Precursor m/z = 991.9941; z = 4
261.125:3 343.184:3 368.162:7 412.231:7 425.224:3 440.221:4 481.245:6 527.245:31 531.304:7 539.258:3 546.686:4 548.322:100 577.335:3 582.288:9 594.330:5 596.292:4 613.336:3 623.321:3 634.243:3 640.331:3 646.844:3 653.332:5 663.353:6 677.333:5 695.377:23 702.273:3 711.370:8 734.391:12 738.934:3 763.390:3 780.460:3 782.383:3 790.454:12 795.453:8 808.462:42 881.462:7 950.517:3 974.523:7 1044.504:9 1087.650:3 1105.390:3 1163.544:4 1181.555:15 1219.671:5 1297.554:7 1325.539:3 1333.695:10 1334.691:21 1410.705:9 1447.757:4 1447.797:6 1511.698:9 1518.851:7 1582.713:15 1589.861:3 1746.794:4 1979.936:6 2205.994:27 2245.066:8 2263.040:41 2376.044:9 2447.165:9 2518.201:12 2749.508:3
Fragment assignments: 548.32 (y4) | 663.35 (y5) | 734.39 (y6) | 881.46 (y7) | 1044.50 (y8) | 1181.56 (y9) | 1511.70 (y12) | 1582.71 (y13) | 2205.99 (y18) | 2263.04 (y19) | 2447.17 (y21) | 2518.20 (y22) | 582.29 (b5) | 695.38 (b6) | 808.46 (b7) | 1219.67 (b11) | 1334.69 (b12) | 1447.80 (b13) | 1589.86 (b15) | 1163.54 (y9-H2O) | 790.45 (b7-H2O) | 974.52 (b9-H2O) | 780.46 (a7) | 261.13 (internal PY) | 481.25 (internal ITHE) | 527.25 (internal PSIND) | 640.33 (internal PSINDI)
ID: TITHELLPSINDIAAIGPESFYATNDHYFADPYLR
Probability: 99%
Mods: none | Monoisotopic mass: 3963.9319 Da | Bond coverage: 18 of 34 | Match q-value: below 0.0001 | Taxon: Mus musculus | Precursor neutral mass: 3963.947 Da | Order taken from the database: T1-E5, P8-N11, P18-Y22, T24-D26, P32-R35

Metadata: Organism(s): Mus musculus. The study asks how dysbiosis (altered gut flora, for example after antibiotic treatment) changes protein levels in mouse liver and kidney, focusing on drug-metabolizing enzymes and transporters relevant to pharmacokinetics. Enzyme used for proteolysis: trypsin. Note that the instrument was TripleTOF 5600.